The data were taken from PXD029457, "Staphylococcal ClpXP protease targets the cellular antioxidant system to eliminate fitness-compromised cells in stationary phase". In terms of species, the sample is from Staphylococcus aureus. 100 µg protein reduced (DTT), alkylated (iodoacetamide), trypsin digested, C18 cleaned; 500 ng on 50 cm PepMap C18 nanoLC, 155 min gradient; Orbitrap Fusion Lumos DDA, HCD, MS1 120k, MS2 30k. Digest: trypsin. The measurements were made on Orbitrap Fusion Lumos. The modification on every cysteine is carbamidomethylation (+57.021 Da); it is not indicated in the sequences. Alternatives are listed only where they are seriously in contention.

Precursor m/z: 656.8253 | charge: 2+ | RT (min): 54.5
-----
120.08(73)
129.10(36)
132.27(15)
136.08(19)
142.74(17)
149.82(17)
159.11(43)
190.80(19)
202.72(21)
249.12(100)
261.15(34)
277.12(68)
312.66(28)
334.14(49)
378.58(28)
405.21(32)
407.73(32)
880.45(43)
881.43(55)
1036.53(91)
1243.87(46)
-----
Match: FEGVYLEVDNK
Chance of being right: 0.90
Calculated monoisotopic mass: 1311.6347 Da
Precursor mass error: +1.0 ppm
Explained intensity: 59%
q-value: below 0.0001
Measured neutral mass: 1311.636 Da
Order taken from the database: F1-E2, Y5-D9, N10-K11
Explained peaks: 120.08 [Imm-F] | 129.10 [y1-H2O+] | 136.08 [Imm-Y] | 249.12 [a2+] | 261.15 [y2+] | 277.12 [b2+] | 334.14 [b3+] | 880.45 [y7+] | 1036.53 [y9+]